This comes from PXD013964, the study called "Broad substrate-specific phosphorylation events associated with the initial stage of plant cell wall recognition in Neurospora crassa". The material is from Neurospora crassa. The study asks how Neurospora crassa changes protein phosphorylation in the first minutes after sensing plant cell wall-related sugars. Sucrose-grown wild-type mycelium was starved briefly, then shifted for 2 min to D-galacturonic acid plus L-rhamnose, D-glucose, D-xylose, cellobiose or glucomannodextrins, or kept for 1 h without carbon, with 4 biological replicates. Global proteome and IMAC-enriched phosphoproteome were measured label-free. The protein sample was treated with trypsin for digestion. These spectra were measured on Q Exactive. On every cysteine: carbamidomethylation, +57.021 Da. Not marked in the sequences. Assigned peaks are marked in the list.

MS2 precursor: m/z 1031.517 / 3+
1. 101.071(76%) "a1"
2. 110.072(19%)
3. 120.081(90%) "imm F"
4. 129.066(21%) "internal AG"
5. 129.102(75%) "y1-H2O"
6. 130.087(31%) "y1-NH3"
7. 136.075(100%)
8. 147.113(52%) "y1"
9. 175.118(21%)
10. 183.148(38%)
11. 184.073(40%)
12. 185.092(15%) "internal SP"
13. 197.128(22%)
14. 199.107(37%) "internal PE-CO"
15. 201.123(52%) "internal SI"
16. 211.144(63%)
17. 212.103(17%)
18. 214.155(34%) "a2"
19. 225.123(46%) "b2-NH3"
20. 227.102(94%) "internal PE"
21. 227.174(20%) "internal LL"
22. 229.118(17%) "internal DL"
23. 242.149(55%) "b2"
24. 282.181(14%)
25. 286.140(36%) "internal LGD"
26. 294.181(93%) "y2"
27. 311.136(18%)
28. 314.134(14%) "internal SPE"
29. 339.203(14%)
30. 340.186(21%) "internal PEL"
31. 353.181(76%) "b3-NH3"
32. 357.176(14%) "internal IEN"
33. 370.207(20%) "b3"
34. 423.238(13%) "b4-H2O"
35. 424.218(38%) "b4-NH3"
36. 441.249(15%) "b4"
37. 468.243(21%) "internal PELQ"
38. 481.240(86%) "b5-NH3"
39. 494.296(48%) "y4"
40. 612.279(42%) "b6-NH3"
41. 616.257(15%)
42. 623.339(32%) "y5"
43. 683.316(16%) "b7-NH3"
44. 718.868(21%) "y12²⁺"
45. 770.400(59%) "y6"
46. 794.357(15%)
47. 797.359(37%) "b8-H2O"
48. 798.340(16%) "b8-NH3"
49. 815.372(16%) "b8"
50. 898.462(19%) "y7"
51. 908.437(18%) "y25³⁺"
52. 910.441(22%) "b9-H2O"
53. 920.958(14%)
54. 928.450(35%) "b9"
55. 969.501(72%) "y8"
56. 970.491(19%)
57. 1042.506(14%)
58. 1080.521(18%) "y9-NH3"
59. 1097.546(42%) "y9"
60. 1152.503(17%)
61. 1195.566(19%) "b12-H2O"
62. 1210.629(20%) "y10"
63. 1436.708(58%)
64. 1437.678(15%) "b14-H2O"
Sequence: QLQAGMADLLGDIENSPELQAQFESIFK [99%]
PTMs: none | Theoretical neutral mass: 3091.5172 Da | Intensity explained: 77% | Bonds covered: 15 of 27 | Source protein: Peroxin (pex19, Q1K773) | Protein positions: 83-110 | Observed mass: 3091.529 Da | Residues the ladder does not order: Q1-L2, G5-D8, L10-S16, P17-E18, S25-I26